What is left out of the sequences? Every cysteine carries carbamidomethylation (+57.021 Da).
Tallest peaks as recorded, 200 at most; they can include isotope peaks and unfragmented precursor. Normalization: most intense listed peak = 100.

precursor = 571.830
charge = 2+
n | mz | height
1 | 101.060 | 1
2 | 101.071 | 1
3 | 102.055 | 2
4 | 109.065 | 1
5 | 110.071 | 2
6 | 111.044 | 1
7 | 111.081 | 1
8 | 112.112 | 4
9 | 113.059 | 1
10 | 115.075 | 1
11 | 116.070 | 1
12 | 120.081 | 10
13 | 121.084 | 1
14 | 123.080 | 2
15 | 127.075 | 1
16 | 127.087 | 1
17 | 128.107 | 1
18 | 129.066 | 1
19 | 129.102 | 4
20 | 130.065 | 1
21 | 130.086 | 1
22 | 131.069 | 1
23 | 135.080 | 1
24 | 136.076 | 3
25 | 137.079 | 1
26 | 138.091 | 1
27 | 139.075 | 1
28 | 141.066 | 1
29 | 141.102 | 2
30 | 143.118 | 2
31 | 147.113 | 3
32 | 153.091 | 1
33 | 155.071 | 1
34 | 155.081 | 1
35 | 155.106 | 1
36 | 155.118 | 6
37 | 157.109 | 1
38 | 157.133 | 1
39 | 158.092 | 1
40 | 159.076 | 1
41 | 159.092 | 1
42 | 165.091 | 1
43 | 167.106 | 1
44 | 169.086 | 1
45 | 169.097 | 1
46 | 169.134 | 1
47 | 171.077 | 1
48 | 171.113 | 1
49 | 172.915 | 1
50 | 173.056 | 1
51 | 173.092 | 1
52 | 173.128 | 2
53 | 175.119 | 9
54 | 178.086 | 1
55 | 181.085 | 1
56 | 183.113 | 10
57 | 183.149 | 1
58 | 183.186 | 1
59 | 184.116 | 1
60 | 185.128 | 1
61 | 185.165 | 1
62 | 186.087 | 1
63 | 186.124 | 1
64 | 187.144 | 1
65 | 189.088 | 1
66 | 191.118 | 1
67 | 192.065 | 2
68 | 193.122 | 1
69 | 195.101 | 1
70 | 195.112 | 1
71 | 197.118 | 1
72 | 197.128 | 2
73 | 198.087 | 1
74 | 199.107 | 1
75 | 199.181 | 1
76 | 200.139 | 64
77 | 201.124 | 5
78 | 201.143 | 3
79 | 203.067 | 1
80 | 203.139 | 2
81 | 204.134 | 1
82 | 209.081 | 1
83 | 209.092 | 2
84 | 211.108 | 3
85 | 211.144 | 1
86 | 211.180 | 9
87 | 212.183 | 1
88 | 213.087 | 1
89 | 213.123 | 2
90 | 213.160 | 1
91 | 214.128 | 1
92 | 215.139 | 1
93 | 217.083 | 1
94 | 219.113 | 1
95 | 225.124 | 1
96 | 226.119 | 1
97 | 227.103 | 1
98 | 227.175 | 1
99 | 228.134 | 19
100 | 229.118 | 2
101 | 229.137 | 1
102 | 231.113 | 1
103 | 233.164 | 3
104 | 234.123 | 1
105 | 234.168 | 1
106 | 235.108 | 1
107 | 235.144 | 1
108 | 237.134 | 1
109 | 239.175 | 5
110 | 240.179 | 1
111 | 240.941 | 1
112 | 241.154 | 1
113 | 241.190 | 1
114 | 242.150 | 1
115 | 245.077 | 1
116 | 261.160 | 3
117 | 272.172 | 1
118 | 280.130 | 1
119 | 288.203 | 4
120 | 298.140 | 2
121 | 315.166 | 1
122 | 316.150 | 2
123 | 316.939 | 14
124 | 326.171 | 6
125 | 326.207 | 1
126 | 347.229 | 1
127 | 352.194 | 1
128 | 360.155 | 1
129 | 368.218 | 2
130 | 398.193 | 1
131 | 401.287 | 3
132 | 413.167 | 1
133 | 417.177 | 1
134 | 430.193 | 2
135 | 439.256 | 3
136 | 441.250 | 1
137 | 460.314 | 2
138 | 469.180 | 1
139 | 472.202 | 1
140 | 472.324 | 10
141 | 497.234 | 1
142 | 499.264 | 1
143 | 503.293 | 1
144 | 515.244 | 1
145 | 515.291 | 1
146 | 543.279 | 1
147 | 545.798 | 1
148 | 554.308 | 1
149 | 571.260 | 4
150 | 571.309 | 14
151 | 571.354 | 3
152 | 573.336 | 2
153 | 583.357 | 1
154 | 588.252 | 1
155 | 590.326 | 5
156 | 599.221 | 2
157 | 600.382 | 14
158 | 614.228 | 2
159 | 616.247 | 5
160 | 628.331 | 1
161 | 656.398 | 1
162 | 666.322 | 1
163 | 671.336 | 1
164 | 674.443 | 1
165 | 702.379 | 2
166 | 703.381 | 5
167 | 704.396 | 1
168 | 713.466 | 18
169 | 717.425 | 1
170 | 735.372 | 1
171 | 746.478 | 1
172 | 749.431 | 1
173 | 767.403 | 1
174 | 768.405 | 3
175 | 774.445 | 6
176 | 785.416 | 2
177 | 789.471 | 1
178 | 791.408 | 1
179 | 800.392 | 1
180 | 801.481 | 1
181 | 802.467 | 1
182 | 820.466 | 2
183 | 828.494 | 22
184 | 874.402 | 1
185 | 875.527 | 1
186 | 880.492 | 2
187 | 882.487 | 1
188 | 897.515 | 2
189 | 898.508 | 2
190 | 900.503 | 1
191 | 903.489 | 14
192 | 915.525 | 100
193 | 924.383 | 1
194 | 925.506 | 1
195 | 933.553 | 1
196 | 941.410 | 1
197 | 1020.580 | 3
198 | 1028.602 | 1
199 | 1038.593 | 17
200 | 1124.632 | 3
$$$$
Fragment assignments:
175.119	y1
288.203	y2
401.287	y3
472.324	y4
600.382	y5
713.466	y6
828.494	y7
915.525	y8
1028.602	y9
228.134	b2
315.166	b3
430.193	b4
543.279	b5
671.336	b6
157.109	y1-H2O
158.092	y1-NH3
583.357	y5-NH3
897.515	y8-H2O
211.108	b2-NH3
298.140	b3-NH3
413.167	b4-NH3
200.139	a2
157.133	int. AL-CO
173.128	int. LS-CO
183.113	int. LS-H2O
185.128	int. AL
199.181	int. LL-CO
201.124	int. LS
203.067	int. SD
227.175	int. LL
229.118	int. DL
242.150	int. LQ
316.150	int. LSD
101.071	immonium Q
184.116	int. LS-H2O M+1
201.143	a2 M+1
229.137	b2 M+1
Candidate peptides:
  NLSDLQALLR, high, 99%
Modifications: none
Formula: C49H87N15O16
Explained intensity: 53%
Backbone bonds with an ion: 9 of 9
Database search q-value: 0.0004
Observed mass: 1141.645 Da
Stretches of unproven order: none

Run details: Organism: Nicotiana benthamiana. Sample conditions: material: leaf nuclear fractions and isolated Cajal bodies; extract: fluorescence-activated sorted nuclei and particles, crosslink reversed; method: label-free, Orbitrap Exploris 480, top20 HCD; pooled peak list. The proteins underwent trypsin digestion. Where isotope peaks gave a fragment's charge, it was converted to its singly charged m/z.